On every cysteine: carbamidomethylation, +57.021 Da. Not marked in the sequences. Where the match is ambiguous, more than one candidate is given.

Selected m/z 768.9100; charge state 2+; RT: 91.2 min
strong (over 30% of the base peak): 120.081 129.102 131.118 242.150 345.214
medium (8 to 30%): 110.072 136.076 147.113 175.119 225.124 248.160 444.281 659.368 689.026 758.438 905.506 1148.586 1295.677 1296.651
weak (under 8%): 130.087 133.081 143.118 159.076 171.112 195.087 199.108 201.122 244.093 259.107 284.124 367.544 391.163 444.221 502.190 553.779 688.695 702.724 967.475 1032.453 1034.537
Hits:
* LQFNEFVNTVPTK: 0.99
From protein: ADP-ribosylation factor-like protein 4A (ARL4A, P40617) | Protein positions: 40-52 | Organism: Homo sapiens | Precursor neutral mass: 1535.805 Da
Peak labels:
147.113  y1 +K
248.160  y2 +T
345.214  y3 +P
444.281  y4 +V
659.368  y6 +NT
758.438  y7 +V
905.506  y8 +F
1034.537  y9 +E
1148.586  y10 +N
1295.677  y11 +F
242.150  b2 +LQ
129.102  y1-H2O
130.087  y1-NH3
225.124  b2-NH3
171.112  internal PT-CO
199.108  internal PT
201.122  internal TV
244.093  internal NE
391.163  internal FNE
120.081  imm. F

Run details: The sample is from Homo sapiens. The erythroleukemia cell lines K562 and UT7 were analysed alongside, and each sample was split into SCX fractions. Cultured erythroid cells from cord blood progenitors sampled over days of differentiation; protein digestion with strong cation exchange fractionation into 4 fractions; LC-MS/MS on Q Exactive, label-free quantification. The sample: material: cord blood-derived erythroid cells; fraction: SCX fraction 4; method: Q Exactive, label-free. The protein sample was treated with trypsin for digestion. Fragment ions were generated by HCD.